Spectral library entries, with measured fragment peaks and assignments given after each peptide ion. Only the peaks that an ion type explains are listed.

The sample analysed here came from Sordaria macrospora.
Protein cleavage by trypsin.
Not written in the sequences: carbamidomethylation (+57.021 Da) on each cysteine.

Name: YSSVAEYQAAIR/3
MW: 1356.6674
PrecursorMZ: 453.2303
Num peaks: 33
102.056 8 immonium E
136.076 100 immonium Y
159.113 6 int(SV-CO)
171.113 2 int(VA)
175.119 18 y1
187.109 3 int(SV)
201.088 7 int(AE)
223.108 7 a2
251.102 5 b2
256.129 4 int(SSV-H2O)
271.175 6 y2-NH3
274.140 3 int(SSV)
288.203 8 y2
292.129 7 int(YQ)
300.157 2 int(VAE)
320.123 9 b3-H2O
342.214 2 y3-NH3
345.178 4 int(SSVA)
359.240 23 y3
364.150 4 int(AEY)
409.211 2 a4
413.251 3 y4-NH3
430.278 70 y4
437.206 2 b4
463.219 2 int(VAEY)
490.231 3 b5-H2O
508.244 3 b5
541.311 26 y5-NH3
558.336 28 y5
637.285 5 b6
721.401 14 y6
850.442 4 y7
921.479 6 y8
Estimated probability: 0.99

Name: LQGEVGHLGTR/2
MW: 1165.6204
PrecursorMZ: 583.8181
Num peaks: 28
86.097 53 immonium L/I
101.071 1 immonium Q
110.072 3 immonium H
175.118 5 y1
186.087 3 int(QG)
187.072 1 int(GE)
214.154 1 a2
225.123 15 b2-NH3
242.149 28 b2
297.120 1 int(QGE-H2O)
299.171 7 b3
315.130 4 int(QGE)
320.680 1 y6(2+)
333.188 14 y3
370.215 3 y7(2+)
414.200 1 int(QGEV)
428.213 4 b4
446.273 12 y4
463.245 7 y9(2+)
518.762 10 y10-NH3(2+)
527.277 5 b5
640.352 44 y6
721.360 1 b7
739.419 30 y7
868.459 10 y8
907.465 2 y9-H2O
908.449 2 y9-NH3
925.487 100 y9
Estimated probability: 0.99

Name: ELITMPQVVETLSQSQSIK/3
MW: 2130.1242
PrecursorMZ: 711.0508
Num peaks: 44
147.110 11 y1
173.129 5 int(LS-CO)
201.123 4 int(LS)
215.139 59 a2
216.098 9 int(SQ)
225.123 7 b2-H2O
226.119 56 int(PQ)
229.118 7 int(VE)
243.133 34 b2
260.197 4 y2
303.131 4 int(SQS)
325.186 48 int(PQV)
338.206 5 b3-H2O
347.228 16 y3
356.219 5 b3
424.256 19 int(PQVV)
439.255 33 b4-H2O
457.265 4 b4
475.286 7 y4
552.284 8 y10-NH3(2+)
553.297 15 int(PQVVE)
562.320 39 y5
570.294 19 b5-H2O
588.306 10 b5
654.343 4 int(PQVVET)
673.351 8 y6-NH3
690.383 20 y6
763.916 6 y14-NH3(2+)
777.409 100 y7
813.408 5 b7
829.428 4 y15-NH3(2+)
890.491 34 y8
894.475 7 b8-H2O
912.479 6 b8
991.542 61 y9
1102.573 9 y10-H2O
1103.562 10 y10-NH3
1120.587 57 y10
1201.649 9 y11-H2O
1202.616 5 y11-NH3
1219.655 32 y11
1301.696 5 y12-NH3
1318.705 18 y12
1543.817 13 y14
Estimated probability: 0.99

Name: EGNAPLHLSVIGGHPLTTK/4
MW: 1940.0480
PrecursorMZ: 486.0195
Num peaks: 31
147.113 10 y1
159.113 7 int(SV-CO)
169.061 21 b2-H2O
172.071 6 int(GN)
183.149 14 int(PL-CO)
187.107 3 int(SV)
211.144 7 int(PL)
223.156 9 int(LH-CO)
248.162 6 y2
251.150 24 int(LH)
252.109 5 int(GGH)
280.175 4 y5(2+)
282.181 5 int(APL)
283.104 100 b3-H2O
349.208 17 y3
354.141 13 b4-H2O
365.192 5 int(IGGH)
377.218 3 y7(2+)
461.285 4 int(PLHL)
541.331 4 y5-H2O
548.319 6 int(PLHLS)
559.344 73 y5
753.422 4 y7
810.447 74 y8
923.531 46 y9
1022.611 9 y10
1109.631 21 y11
1222.708 10 y12
1341.760 3 y13-H2O
1359.770 47 y13
1569.914 22 y15
Estimated probability: 0.99

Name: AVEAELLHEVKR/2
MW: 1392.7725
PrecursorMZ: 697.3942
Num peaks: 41
102.055 6 immonium E
110.072 5 immonium H
143.118 61 a2
171.113 51 b2
173.093 3 int(EA-CO)
175.119 33 y1
183.077 5 int(EA-H2O)
201.087 10 int(EA)
229.117 4 int(VE)
300.156 29 b3
303.214 12 y2
312.121 5 int(EAE-H2O)
314.172 4 int(AEL)
330.128 9 int(EAE)
371.193 13 b4
402.282 15 y3
443.215 2 int(EAEL)
447.781 7 y7(2+)
472.241 4 a5
500.236 17 b5
512.303 4 y8(2+)
531.326 29 y4
547.817 14 y9(2+)
585.329 4 a6
603.335 12 y10-H2O(2+)
612.341 25 y10(2+)
613.317 17 b6
661.875 9 y11(2+)
668.384 100 y5
688.390 3 p-H2O(2+)
726.397 2 b7
781.468 69 y6
863.466 8 b8
894.551 58 y7
992.509 15 b9
1023.594 49 y8
1091.576 9 b10
1094.634 56 y9
1205.657 7 y10-H2O
1219.681 4 b11
1223.676 58 y10
Estimated probability: 0.99

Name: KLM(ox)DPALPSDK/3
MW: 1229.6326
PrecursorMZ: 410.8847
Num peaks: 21
86.094 100 immonium L/I
88.040 19 immonium D
129.102 49 y1-H2O
130.086 16 y1-NH3
147.113 27 y1
157.096 3 int(PS-CO)
175.071 5 int(SD-CO)
185.091 3 int(PS)
185.128 4 int(AL)
203.066 3 int(SD)
244.129 2 y2-H2O
262.140 12 y2
300.118 6 int(PSD)
349.172 19 y3
428.213 5 y4-H2O
446.223 79 y4
504.248 26 b4
559.309 5 y5
601.295 7 b5
608.339 10 b6-CH4SO
672.339 41 b6
Estimated probability: 0.99